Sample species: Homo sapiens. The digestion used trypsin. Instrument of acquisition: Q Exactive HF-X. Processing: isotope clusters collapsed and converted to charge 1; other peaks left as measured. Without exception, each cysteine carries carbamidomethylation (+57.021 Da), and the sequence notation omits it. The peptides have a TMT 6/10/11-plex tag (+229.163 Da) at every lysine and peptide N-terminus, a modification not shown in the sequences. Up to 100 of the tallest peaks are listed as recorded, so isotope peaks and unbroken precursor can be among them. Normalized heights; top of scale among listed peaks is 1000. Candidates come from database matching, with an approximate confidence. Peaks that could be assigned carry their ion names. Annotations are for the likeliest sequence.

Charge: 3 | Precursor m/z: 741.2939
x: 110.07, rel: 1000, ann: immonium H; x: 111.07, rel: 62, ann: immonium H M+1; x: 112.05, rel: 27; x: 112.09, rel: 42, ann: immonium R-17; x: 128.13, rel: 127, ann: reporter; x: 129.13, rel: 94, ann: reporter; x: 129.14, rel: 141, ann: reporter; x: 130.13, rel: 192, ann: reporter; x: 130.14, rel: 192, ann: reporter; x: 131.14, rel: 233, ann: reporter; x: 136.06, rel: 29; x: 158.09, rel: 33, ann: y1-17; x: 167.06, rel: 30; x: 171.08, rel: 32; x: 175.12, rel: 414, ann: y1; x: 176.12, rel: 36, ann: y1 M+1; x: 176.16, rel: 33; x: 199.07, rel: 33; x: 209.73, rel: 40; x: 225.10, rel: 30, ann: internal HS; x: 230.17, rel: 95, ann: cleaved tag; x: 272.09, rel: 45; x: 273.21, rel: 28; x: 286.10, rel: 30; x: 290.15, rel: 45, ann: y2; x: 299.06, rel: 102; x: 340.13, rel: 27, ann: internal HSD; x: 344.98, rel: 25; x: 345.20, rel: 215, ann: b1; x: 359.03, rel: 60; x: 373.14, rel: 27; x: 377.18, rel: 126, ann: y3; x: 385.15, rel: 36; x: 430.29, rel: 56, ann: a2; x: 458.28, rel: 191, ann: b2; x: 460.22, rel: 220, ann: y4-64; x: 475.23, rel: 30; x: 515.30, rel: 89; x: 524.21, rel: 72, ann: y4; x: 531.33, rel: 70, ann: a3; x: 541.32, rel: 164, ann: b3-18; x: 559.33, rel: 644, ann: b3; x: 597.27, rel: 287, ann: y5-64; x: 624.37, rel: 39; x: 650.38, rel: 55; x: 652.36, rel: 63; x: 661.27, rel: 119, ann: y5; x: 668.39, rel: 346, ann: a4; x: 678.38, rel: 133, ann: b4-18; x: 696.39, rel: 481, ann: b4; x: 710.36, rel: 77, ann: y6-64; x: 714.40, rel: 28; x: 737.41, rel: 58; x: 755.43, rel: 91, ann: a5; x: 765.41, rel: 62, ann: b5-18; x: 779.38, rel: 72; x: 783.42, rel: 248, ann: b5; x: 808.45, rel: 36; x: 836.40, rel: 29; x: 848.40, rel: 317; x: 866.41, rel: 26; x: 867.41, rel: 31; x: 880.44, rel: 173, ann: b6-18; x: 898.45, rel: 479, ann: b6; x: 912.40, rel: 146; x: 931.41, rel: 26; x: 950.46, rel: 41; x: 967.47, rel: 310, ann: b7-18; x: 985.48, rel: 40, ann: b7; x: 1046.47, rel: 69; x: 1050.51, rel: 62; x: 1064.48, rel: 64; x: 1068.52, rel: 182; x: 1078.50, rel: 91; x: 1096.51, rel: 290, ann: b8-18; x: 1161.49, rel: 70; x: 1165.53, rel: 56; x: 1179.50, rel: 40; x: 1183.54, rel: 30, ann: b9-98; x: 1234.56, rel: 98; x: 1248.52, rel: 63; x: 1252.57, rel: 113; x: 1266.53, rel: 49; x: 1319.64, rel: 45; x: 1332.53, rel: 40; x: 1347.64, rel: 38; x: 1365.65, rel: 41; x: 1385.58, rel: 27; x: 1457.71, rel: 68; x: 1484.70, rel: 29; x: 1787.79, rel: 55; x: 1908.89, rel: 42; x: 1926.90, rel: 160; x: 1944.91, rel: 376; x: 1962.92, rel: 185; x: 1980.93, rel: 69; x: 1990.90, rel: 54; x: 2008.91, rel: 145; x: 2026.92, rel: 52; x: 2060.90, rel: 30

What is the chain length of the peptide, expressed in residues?
16 residues in total.

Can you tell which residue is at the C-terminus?
R = arginine.

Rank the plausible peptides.
DLTHSDSES[+79.9663]S[+79.9663]LHM[+15.9949]SDR, fairly high

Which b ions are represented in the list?
b1, b2, b3, b4, b5, b6 and b7.

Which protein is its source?
Stromal interaction molecule 1 (STIM1, Q13586), residues 515 to 530.

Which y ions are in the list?
y1, y2, y3, y4 and y5.

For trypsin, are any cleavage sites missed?
It has none.